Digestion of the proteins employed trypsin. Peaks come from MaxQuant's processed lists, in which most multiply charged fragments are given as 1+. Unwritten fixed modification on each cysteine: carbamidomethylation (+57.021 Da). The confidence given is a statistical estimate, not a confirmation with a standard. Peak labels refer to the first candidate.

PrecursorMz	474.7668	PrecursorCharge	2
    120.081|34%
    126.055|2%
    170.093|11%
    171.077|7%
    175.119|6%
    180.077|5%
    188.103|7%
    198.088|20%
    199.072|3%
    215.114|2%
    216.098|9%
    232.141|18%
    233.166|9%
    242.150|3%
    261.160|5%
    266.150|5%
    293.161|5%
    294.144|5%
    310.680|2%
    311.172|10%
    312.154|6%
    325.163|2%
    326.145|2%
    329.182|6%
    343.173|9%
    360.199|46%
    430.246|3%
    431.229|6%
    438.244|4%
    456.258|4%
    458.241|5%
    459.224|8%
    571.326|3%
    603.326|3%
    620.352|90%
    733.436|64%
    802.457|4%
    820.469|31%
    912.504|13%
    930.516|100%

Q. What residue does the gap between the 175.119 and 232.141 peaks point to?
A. The residue matching the gap of 57.022 is glycine (G), residue mass 57.021.

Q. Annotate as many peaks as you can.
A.
175.119: y1 +R
232.141: y2 +G
360.199: y3 +Q
620.352: y5 +FL
310.680: y5^2
733.436: y6 +L
820.469: y7 +S
216.098: b2 +QS
329.182: b3 +L
215.114: y2-17
343.173: y3-17
456.258: y4-17
603.326: y5-17
802.457: y7-18
198.088: b2-18
199.072: b2-17
311.172: b3-18
312.154: b3-17
458.241: b4-18
459.224: b4-17
571.326: b5-18
188.103: a2
233.166: int LF-28
242.150: int LQ
261.160: int LF
120.081: immonium F

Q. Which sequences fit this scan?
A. QSLFLQGR
P(correct): 99%